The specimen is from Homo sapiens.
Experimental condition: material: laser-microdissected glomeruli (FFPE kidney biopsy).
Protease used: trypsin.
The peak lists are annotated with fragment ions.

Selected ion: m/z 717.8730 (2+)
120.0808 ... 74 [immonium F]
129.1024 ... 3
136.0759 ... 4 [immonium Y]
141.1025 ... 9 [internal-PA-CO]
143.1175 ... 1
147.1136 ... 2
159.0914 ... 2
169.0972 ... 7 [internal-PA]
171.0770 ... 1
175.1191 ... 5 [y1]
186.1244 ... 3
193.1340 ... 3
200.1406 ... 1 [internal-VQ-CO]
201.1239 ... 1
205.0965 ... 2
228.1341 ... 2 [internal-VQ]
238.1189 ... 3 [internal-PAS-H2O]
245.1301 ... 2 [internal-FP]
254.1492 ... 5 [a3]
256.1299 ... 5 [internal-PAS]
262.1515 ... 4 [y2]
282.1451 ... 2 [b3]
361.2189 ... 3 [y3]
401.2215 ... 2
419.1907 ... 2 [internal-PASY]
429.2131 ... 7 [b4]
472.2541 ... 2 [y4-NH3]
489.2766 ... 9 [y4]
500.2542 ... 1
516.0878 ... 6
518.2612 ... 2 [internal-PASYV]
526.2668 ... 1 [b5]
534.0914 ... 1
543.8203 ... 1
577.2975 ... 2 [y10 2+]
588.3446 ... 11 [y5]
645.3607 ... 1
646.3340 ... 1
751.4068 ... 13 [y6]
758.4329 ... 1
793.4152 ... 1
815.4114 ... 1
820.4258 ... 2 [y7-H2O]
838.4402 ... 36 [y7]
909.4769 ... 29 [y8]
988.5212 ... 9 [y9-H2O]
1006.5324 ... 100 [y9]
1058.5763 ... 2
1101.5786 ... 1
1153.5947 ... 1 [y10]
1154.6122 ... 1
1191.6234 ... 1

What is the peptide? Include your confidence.
- [-17.0265]-QGIFPASYVQVSR, firm, 99%

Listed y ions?
y1, y2, y3, y4, y5, y6, y7, y8, y9 and y10.

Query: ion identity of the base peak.
It is y9 at m/z 1006.5324: the last 9 residues (PASYVQVSR), charge 1+.

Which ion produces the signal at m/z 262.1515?
Ion y2 is the peak at m/z 262.1515: the last 2 residues (SR), charge 1+.